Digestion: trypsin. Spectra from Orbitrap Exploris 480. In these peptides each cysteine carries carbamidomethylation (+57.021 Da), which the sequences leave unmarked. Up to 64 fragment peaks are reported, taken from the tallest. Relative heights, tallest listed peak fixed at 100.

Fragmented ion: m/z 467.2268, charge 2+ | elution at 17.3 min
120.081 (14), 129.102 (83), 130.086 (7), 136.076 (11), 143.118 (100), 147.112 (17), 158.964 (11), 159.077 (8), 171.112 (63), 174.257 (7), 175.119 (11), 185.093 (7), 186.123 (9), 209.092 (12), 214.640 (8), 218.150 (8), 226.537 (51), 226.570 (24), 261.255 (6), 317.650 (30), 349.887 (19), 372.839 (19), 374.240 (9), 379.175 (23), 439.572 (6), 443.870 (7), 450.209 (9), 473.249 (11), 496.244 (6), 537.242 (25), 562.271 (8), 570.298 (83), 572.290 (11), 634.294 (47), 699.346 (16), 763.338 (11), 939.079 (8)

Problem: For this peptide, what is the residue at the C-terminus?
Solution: R, arginine.

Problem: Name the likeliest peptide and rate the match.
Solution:
1) AVEPSAGM[Oxidation]R (confidence 0.99)

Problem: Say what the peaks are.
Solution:
143.118: a2
171.112: b2
175.119: y1
317.650: y6++
379.175: y3
450.209: y4
537.242: y5
570.298: y6-CH4SO
634.294: y6
763.338: y7

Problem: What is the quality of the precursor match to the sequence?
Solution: Calc. m/z 467.2266, error +0.5 ppm.

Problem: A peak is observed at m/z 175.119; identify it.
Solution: The ion observed at m/z 175.119 is y1. It represents the last residue (R), charge 1+.

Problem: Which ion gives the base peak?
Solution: Ion a2 is the peak at m/z 143.118: the first 2 residues (AV), charge 1+, minus CO.

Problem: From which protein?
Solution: S-adenosyl-L-methionine-dependent methyltransferase (DAEQUDRAFT_728759, A0A165P4M9, Daedalea quercina), residues 70 to 78 (shared; other genes: 1).